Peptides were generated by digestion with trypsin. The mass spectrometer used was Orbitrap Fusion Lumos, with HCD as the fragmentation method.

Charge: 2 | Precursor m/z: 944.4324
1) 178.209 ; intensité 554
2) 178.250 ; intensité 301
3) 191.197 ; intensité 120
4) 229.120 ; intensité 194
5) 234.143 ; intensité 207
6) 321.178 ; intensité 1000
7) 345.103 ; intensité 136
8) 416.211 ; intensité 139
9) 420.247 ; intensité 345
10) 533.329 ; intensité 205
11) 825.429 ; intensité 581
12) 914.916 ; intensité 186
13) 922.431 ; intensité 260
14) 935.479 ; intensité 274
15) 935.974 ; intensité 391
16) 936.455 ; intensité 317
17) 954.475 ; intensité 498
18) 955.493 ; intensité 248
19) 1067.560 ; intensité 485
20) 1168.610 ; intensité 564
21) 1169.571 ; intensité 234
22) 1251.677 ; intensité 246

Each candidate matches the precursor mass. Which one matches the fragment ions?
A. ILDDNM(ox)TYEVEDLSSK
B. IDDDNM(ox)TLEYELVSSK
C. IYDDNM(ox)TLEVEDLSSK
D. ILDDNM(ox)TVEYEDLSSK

B fits best.

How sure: 99%
Annotation:
ion	m/z
b2	229.120
y2	234.143
y3	321.178
internal-DDN	345.103
y4	420.247
y5	533.329
y7	825.429
y8-H2O	936.455
y8	954.475
y9	1067.560
y10	1168.610